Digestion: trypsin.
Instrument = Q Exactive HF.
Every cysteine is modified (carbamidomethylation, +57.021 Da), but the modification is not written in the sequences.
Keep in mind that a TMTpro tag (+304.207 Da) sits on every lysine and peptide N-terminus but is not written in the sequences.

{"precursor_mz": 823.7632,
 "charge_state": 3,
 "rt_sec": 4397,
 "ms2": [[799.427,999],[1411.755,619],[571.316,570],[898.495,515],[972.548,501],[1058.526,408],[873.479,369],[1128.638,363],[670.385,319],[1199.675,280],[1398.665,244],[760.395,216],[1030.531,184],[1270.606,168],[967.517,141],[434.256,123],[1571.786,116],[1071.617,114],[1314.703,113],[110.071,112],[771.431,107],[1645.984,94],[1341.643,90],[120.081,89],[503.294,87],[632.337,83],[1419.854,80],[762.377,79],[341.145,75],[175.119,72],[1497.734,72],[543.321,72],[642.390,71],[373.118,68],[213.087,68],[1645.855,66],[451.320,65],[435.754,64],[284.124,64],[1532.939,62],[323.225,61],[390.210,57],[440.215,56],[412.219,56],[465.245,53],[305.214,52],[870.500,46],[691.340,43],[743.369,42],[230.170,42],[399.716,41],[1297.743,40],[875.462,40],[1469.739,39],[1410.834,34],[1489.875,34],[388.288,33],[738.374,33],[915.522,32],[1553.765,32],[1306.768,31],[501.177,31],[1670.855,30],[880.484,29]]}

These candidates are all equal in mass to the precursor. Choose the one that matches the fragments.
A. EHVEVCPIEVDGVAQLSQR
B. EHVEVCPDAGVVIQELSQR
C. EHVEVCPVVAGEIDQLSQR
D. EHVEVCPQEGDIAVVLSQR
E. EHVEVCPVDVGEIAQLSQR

B, that is, EHVEVCPDAGVVIQELSQR.

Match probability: 99%
Assigned peaks:
799.427  b4
1411.755  y13
571.316  b2
898.495  b5
972.548  y8
1058.526  b6
873.479  y7
1128.638  y10
670.385  b3
1199.675  y11
1398.665  b10
760.395  y6
1030.531  a6
1270.606  b8
434.256  b1
1571.786  y14
1071.617  y9
1314.703  y12
110.071  imm(H)
771.431  a4
1341.643  b9
503.294  y4
632.337  y5
341.145  int(PDAG)
175.119  y1
1497.734  b11
543.321  a2
642.390  a3
373.118  int(CPD)
213.087  int(PD)
284.124  int(PDA)
390.210  y3
440.215  int(PDAGV)
465.245  int(HVEV)
305.214  tag ion
870.500  a5
743.369  y6-NH3
1469.739  a11
1553.765  y14-H2O
1670.855  y15
880.484  b5-H2O